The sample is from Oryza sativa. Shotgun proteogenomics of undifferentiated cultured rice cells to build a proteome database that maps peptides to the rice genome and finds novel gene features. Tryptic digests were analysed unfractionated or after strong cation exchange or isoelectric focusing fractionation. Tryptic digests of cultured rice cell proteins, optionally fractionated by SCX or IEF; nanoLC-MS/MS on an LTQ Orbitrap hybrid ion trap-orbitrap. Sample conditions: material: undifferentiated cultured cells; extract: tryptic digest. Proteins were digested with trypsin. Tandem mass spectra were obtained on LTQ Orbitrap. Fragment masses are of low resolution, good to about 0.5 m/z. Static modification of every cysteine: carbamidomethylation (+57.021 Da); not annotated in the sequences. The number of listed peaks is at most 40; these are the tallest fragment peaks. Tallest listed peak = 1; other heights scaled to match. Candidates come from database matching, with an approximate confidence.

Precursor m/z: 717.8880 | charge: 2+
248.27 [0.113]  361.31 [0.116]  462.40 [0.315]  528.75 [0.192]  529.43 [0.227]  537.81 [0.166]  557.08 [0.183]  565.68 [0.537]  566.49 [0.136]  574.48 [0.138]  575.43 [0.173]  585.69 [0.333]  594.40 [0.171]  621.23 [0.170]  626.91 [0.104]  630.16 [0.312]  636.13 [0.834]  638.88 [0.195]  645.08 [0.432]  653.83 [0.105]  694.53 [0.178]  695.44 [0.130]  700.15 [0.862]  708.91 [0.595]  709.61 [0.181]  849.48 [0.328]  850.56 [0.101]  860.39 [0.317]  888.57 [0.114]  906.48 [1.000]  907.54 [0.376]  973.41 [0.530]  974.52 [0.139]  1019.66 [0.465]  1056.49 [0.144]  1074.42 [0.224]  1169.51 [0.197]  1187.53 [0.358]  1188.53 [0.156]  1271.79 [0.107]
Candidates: {"SAEQLGHHLTLTK": "99%"}
PTMs: none
Molecular formula: C62H103N19O20
Calculated monoisotopic mass: 1433.7627 Da
Explained intensity: 63%
Cleavages seen: 10 of 12
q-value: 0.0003
Residues the ladder does not order: S1-A2
Identified fragments: 248.27 (y2) | 361.31 (y3) | 462.40 (y4) | 529.43 (b5) | 537.81 (b10++) | 574.48 (y10++) | 575.43 (y5) | 594.40 (b11++) | 638.88 (y11++) | 645.08 (b12++) | 694.53 (y6-H2O) | 708.91 (prec-H2O++) | 849.48 (y7) | 850.56 (y7 iso1) | 860.39 (b8) | 888.57 (y8-H2O) | 906.48 (y8) | 907.54 (y8 iso1) | 973.41 (b9) | 974.52 (b9 iso1) | 1019.66 (y9) | 1056.49 (b10-H2O) | 1074.42 (b10) | 1169.51 (b11-H2O) | 1187.53 (b11) | 1188.53 (b11 iso1)